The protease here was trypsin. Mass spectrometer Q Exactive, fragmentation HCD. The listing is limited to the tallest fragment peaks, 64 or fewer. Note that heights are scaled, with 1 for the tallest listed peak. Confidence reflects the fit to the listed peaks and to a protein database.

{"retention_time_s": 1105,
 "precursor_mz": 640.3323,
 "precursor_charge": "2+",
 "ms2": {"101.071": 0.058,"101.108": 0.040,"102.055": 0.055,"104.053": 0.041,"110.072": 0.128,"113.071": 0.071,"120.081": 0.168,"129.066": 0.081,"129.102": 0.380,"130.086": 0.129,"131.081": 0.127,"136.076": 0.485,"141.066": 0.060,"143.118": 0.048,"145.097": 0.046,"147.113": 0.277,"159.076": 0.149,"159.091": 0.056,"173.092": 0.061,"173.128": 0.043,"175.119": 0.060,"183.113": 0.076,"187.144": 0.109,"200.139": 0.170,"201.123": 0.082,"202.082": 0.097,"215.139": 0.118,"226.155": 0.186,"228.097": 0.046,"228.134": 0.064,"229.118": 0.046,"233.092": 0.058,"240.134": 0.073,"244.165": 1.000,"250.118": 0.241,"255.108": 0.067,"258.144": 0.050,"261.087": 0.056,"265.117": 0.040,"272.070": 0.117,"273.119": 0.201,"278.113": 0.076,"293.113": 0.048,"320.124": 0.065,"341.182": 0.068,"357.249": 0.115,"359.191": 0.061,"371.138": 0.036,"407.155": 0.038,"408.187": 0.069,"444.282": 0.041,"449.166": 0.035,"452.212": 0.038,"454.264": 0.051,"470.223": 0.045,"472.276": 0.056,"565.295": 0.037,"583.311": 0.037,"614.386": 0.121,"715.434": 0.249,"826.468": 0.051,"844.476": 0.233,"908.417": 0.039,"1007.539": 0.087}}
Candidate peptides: {"ASNYETGSLLPK": "almost certain"}
PTMs: none
Molecular formula: C56H90N14O20
Calculated monoisotopic mass: 1278.6456 Da
Precursor mass error: +3.5 ppm
Intensity explained: 69%
Cleavages seen: 8 of 11
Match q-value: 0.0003
Measured neutral mass: 1278.650 Da
Residues the ladder does not order: A1-S2, G7-L9
Assigned peaks: [(101.108, "Imm-K"), (102.055, "Imm-E"), (129.102, "y1-H2O"), (130.086, "y1-NH3"), (131.081, "a2"), (136.076, "Imm-Y"), (141.066, "b2-H2O"), (147.113, "y1"), (159.076, "b2"), (173.128, "int SL-CO"), (183.113, "int SL-H2O"), (201.123, "int SL"), (202.082, "int SN"), (226.155, "y2-H2O"), (240.134, "int GSL-H2O"), (244.165, "y2"), (250.118, "int NY-CO"), (255.108, "b3-H2O"), (258.144, "int GSL"), (265.117, "int YE-CO"), (273.119, "b3"), (278.113, "int NY"), (293.113, "int YE"), (357.249, "y3"), (359.191, "int TGSL"), (407.155, "int NYE"), (614.386, "y6"), (715.434, "y7"), (826.468, "y8-H2O"), (844.476, "y8"), (1007.539, "y9")]